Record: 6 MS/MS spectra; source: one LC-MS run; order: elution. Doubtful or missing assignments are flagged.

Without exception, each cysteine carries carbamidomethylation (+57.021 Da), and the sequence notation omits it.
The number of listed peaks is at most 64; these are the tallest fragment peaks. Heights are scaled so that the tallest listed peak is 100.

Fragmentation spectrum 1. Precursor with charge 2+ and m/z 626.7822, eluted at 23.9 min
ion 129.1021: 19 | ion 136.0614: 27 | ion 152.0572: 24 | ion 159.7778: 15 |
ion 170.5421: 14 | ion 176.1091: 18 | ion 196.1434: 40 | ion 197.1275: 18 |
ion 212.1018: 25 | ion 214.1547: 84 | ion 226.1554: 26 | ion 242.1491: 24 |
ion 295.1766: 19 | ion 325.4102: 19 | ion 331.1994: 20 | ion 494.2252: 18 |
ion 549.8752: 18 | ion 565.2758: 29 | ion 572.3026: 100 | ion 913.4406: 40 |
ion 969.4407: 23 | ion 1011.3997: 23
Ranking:
#1 QIASNS[Phospho]PGSSPK - 0.75
#2 QIAS[Phospho]NSPGSSPK - 0.15
Localization is not certain.
From protein: Protein TANC1 (TANC1, Q9C0D5) | Neutral mass: 1251.550 Da
Peak labels under the best match: 331.20: y3 | 572.30: y6 | 1011.40: y10 | 242.15: b2 | 129.10: y1-H2O | 226.16: y2-H2O | 913.44: y10-H3PO4 | 295.18: b3-H2O | 214.15: a2

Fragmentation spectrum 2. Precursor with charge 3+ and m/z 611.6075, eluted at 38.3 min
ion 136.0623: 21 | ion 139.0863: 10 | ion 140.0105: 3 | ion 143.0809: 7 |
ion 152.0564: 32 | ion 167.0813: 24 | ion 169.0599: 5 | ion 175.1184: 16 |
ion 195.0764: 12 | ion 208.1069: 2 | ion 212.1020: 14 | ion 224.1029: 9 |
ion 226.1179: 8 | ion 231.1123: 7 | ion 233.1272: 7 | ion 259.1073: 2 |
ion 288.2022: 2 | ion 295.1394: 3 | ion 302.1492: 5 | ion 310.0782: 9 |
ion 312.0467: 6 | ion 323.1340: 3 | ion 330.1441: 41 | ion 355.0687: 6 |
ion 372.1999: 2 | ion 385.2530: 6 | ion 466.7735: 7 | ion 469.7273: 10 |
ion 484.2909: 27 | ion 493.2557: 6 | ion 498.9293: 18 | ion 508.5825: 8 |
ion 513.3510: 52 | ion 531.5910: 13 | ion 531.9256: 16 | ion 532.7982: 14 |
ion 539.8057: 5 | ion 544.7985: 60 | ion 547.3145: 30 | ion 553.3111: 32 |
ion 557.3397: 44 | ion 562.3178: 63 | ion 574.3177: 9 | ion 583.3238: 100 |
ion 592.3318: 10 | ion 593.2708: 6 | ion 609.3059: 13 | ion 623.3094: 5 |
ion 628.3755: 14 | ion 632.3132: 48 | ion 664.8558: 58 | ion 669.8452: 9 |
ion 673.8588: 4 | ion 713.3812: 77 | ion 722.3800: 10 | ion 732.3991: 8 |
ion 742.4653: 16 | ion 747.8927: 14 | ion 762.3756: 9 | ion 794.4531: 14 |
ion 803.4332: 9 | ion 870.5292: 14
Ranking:
#1 AAS[Phospho]PYSQRPAS[Phospho]PTAIR - 0.99
Chemical formula: C72H119N23O29P2 | Calculated monoisotopic mass: 1831.8019 Da | Matched intensity: 37% | From protein: Plakophilin-4 (PKP4, Q99569) | Neutral mass: 1831.801 Da | Order taken from the database: P4-Y5, S6-S11, P12-A14
Peak labels: 175.12: y1 | 288.20: y2 | 557.34: y5 | 632.31: y11²⁺ | 762.38: y13²⁺ | 508.58: y13³⁺ | 143.08: b2 | 310.08: b3 | 794.45: y8-H3PO4 | 539.81: y10-H3PO4²⁺ | 583.32: y11-H3PO4²⁺ | 623.31: y11-H2O²⁺ | 664.86: y12-H3PO4²⁺ | 713.38: y13-H3PO4²⁺ | 212.10: b3-H3PO4 | 372.20: internal SQR

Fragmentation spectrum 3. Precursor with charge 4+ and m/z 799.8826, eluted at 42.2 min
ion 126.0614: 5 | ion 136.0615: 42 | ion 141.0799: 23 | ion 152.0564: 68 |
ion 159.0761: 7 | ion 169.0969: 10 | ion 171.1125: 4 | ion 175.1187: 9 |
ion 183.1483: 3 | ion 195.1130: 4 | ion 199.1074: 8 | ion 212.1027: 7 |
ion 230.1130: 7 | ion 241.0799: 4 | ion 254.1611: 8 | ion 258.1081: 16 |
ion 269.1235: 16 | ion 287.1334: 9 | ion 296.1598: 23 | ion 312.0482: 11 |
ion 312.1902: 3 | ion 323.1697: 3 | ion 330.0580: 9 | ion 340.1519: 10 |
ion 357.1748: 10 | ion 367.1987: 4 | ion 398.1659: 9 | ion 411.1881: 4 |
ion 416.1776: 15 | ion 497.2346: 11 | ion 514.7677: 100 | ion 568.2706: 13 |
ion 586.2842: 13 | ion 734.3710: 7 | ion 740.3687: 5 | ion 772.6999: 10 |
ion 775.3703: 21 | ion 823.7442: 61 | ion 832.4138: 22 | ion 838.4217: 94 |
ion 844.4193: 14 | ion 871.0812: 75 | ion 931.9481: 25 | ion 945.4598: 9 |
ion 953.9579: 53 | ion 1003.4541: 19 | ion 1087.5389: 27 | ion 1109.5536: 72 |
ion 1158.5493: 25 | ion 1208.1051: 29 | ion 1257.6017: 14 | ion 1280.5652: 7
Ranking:
#1 GTQEVAPPTPLTPTSHTANTS[Phospho]PRPVSGMER - 0.50
#2 GTQEVAPPTPLTPTS[Phospho]HTANTSPRPVSGMER - 0.15
#3 GTQEVAPPTPLTPT[Phospho]SHTANTSPRPVSGMER - 0.10
#4 GTQEVAPPTPLTPTSHT[Phospho]ANTSPRPVSGMER - 0.05
Localization is not certain.
From protein: Casein kinase I isoform delta (CSNK1D, P48730) | Neutral mass: 3195.501 Da
Peak labels under the best match: 175.12: y1 | 775.37: y7 | 514.77: y9²⁺ | 1158.55: y21²⁺ | 772.70: y21³⁺ | 1257.60: y23²⁺ | 871.08: y24³⁺ | 159.08: b2 | 287.13: b3 | 416.18: b4 | 586.28: b6 | 953.96: y18-H3PO4²⁺ | 1109.55: y21-H3PO4²⁺ | 269.12: b3-H2O | 398.17: b4-H2O | 497.23: b5-H2O | 568.27: b6-H2O | 169.10: internal AP | 171.11: internal VA | 195.11: internal PP | 199.11: internal PT | 212.10: internal TQ-H2O | 230.11: internal TQ | 254.16: internal PR | 258.11: internal QE | 296.16: internal PPT | 312.19: internal TPL | 357.17: internal QEV | 367.20: internal APPT

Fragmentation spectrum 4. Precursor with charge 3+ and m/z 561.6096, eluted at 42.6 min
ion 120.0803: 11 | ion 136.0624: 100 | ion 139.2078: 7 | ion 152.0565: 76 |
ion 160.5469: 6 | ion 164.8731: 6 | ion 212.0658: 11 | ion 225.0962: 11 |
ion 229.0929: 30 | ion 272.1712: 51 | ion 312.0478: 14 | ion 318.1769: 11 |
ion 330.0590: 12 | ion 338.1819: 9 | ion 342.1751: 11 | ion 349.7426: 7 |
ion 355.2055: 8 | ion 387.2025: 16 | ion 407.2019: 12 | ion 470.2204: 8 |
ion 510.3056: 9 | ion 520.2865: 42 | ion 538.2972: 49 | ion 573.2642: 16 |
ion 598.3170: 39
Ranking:
#1 HSLSIPPVSS[Phospho]PPEQK - 0.60
#2 HSLSIPPVS[Phospho]SPPEQK - 0.25
Localization is not certain.
From protein: Centriole and centriolar satellite protein OFD1 (OFD1, O75665) | Neutral mass: 1681.807 Da
Peak labels under the best match: 598.32: y5 | 573.26: y10²⁺ | 225.10: b2 | 338.18: b3 | 538.30: b5 | 318.18: b6²⁺ | 407.20: b4-H2O | 520.29: b5-H2O | 510.31: a5

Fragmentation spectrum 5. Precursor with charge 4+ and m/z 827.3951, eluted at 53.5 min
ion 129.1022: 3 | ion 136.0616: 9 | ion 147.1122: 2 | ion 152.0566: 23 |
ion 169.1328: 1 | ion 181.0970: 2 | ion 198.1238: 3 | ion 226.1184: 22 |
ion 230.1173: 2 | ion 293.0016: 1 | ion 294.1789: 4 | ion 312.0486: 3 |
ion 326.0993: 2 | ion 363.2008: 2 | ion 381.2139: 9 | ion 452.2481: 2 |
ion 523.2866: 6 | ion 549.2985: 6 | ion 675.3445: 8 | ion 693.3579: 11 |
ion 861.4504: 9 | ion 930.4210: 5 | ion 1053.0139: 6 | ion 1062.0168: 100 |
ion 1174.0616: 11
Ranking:
#1 TQTPPVS[Phospho]PAPQPTEERLPSSPVYEDAASFK - 0.45
#2 TQT[Phospho]PPVSPAPQPTEERLPSSPVYEDAASFK - 0.40
Localization is not certain.
From protein: Src substrate cortactin (CTTN, Q14247) | Neutral mass: 3305.551 Da
Peak labels under the best match: 147.11: y1 | 294.18: y2 | 381.21: y3 | 452.25: y4 | 523.29: y5 | 930.42: y8 | 1062.02: y19²⁺ | 230.12: b2 | 129.10: y1-H2O | 363.20: y3-H2O | 1053.01: y19-H2O²⁺ | 693.36: b7-H3PO4 | 861.45: b9-H3PO4 | 198.12: internal PQ-CO | 226.12: internal PQ

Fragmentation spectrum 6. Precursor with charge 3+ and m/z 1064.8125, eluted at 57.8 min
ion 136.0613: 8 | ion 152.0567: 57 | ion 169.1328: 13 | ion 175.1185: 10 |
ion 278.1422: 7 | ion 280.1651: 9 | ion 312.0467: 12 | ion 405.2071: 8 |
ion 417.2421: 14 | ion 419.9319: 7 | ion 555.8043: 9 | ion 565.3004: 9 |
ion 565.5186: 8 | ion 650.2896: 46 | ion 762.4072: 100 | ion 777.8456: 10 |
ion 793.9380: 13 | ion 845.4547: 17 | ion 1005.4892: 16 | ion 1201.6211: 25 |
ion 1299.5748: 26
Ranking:
#1 VSGTLDT[Phospho]PEKTVDSQGPTPVCT[Phospho]PTFLER - 0.35
#2 VS[Phospho]GTLDTPEKTVDSQGPTPVCT[Phospho]PTFLER - 0.15
#3 VSGTLDTPEKTVDS[Phospho]QGPTPVCT[Phospho]PTFLER - 0.10
#4 VSGTLDTPEKTVDSQGPT[Phospho]PVCT[Phospho]PTFLER - 0.10
Localization is not certain.
Neutral mass: 3191.416 Da
Peak labels under the best match: 175.12: y1 | 417.24: y3 | 762.41: y6 | 1299.57: y10 | 650.29: y10²⁺ | 777.85: y13²⁺ | 845.45: y7-H3PO4 | 1005.49: y8-H3PO4

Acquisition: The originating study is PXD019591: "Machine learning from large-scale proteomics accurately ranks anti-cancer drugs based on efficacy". The sample analysed here came from Homo sapiens. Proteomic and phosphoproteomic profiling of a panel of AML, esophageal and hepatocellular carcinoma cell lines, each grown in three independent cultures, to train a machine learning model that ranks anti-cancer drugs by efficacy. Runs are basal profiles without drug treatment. The sample: material: cancer cell line. Digestion enzyme: trypsin. The instrument used was Q Exactive Plus.